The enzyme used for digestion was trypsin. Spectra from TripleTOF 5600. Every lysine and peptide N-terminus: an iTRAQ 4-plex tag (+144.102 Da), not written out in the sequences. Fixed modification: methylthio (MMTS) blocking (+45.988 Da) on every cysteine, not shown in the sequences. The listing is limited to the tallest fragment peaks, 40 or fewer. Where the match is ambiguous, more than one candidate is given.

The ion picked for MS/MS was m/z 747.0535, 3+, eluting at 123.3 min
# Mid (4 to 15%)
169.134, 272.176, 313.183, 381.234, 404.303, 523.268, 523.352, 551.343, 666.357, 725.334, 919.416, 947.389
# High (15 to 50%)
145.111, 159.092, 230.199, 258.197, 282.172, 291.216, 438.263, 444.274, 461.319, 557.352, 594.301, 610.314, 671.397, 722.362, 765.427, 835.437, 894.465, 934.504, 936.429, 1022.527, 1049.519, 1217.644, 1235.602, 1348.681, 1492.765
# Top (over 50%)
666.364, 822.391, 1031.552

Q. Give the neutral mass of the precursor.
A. Using (m/z − 1.00728) × 3, the mass is 2238.139 Da.

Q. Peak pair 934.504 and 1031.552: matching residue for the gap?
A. The gap equals 97.048 and corresponds to proline (P), which has a residue mass of 97.053.

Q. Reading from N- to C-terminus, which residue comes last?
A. Arginine, symbol R.

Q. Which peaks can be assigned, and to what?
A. immonium W 159.092 | b(1) 282.172 | int LQA 313.183 | b(2) 381.234 | b(3) 438.263 | y(4) 523.268 | b(4) 551.343 | y(5) 594.301 | b(5) 666.364 | y(6) 722.362 | b(6) 765.427 | y(7) 835.437 | b(7) 894.465 | y(8) 934.504 | b(8) 1022.527 | y(9) 1031.552 | y(10) 1217.644

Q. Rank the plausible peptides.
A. HVGIDVEQWPVLQAYQGR
Match confidence: 99%

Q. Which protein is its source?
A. Glutathione transferase GstA (DN052_09320, A0A2W1K1U7), residues 167 to 184.

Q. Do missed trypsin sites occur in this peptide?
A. No, none.

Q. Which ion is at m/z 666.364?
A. The signal at m/z 666.364 corresponds to b(5), namely the first 5 residues (HVGID), charge 1+.